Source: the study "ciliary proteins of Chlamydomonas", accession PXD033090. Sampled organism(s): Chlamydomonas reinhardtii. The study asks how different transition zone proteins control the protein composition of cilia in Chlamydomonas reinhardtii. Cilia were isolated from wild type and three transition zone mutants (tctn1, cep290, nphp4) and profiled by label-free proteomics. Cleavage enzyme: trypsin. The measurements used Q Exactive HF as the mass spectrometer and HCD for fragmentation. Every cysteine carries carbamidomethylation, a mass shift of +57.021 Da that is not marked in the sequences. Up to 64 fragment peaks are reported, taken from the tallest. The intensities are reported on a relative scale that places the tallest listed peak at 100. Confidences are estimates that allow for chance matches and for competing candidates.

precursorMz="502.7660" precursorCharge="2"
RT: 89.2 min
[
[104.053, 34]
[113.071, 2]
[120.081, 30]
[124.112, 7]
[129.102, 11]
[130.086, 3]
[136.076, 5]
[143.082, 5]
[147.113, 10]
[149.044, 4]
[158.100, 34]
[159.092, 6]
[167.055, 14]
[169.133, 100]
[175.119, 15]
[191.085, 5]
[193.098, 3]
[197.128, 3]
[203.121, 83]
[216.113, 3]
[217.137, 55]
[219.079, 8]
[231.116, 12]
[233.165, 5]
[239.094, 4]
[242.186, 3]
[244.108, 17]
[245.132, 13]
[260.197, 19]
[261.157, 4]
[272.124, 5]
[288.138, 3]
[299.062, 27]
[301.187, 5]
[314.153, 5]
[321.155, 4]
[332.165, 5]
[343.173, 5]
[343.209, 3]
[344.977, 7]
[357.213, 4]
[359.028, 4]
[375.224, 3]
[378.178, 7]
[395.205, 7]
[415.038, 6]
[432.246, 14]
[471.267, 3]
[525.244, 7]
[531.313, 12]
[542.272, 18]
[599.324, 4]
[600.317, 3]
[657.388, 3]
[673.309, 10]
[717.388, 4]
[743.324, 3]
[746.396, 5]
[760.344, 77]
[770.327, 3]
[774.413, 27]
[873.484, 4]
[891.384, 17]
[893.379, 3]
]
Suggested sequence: MVGWVGDLK (confident)
Theoretical neutral mass: 1003.5161 Da | Precursor error: +1.4 ppm | Bonds covered: 8 of 8 | Source protein: PAS domain-containing protein (CHLRE_08g362100v5, A0A2K3DGM5) | Protein's organism: Chlamydomonas reinhardtii | Precursor neutral mass: 1003.517 Da | Peptide ends: one end was not made by the enzyme | Residues whose order the peaks leave open: none
Annotated peaks:
104.053: M immonium
129.102: y1-H2O
130.086: y1-NH3
147.113: y1
159.092: W immonium
203.121: a2
231.116: b2
242.186: y2-H2O
260.197: y2
272.124: int VGD
288.138: b3
343.173: int VGW
357.213: y3-H2O
375.224: y3
432.246: y4
531.313: y5
717.388: y6
774.413: y7
873.484: y8